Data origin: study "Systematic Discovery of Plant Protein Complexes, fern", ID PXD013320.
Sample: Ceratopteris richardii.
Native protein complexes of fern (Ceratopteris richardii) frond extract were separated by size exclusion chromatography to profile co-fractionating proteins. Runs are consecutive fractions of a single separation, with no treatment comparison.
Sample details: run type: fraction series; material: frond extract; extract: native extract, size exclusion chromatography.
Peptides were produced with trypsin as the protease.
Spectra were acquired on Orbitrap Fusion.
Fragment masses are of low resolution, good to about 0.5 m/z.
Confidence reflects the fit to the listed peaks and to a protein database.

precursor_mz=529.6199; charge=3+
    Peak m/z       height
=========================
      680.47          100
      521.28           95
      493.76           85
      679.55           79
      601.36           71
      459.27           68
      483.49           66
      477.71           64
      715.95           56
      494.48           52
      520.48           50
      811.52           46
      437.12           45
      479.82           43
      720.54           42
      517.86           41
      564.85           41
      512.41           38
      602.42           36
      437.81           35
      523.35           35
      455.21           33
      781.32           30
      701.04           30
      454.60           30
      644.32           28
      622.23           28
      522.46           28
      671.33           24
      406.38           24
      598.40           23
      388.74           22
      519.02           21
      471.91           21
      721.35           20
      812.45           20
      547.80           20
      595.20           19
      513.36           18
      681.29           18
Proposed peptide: VEYTEGPPLAAGGVVK
How sure: 0.90
Calculated monoisotopic mass: 1585.8352 Da | Error: +1.7 ppm | Bonds covered: 8 of 15 | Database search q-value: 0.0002 | Precursor neutral mass: 1585.838 Da | Order not fixed by the main ion series: V1-Y3, G12-K16
Labelled peaks:
406.38 → y(9)^2+
437.12 → b(8)^2+
455.21 → y(10)^2+
459.27 → y(5)
483.49 → y(11)^2+
493.76 → b(9)^2+
547.80 → y(12)^2+
564.85 → b(11)^2+
598.40 → y(13)^2+
601.36 → y(7)
602.42 → y(7) iso1
622.23 → b(5)
811.52 → y(9)
812.45 → y(9) iso1